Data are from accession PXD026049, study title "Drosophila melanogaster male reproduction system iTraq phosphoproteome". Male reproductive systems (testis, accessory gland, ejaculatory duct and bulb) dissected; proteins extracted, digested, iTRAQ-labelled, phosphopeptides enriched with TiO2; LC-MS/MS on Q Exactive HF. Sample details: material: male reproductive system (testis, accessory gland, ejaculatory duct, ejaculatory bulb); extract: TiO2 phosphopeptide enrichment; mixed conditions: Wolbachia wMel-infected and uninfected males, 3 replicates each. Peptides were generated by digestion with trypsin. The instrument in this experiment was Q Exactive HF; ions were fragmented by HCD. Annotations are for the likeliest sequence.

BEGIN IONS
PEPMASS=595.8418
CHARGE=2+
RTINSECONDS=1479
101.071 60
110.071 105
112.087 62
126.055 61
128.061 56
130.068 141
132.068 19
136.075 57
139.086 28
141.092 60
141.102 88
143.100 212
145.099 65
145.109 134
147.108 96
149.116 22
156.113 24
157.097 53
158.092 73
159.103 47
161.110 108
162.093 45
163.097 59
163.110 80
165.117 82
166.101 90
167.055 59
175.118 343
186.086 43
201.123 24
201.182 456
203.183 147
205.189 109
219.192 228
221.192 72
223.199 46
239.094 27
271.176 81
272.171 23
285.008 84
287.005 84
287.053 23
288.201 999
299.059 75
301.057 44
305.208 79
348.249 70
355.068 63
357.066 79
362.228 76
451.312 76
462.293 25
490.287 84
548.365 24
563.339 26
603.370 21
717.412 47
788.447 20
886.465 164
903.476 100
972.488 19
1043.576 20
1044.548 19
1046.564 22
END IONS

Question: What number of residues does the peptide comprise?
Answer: Residues: 8.

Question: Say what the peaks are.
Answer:
175.12  y(1)
288.20  y(2)
362.23  b(1)
490.29  b(2)
603.37  b(3)
717.41  b(4)
788.45  b(5)
903.48  b(6)
158.09  y(1)-NH3
271.18  y(2)-NH3
462.29  a(2)
101.07  imm Q
112.09  imm R-NH3
305.21  cleaved tag

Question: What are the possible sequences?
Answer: [+304.2054]-GQLNADLR 0.99

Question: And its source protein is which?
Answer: Tubulin beta-1 chain (betaTub56D, Q24560), residues 244 to 251 (shared; other genes: 7).

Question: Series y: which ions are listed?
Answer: y1 and y2.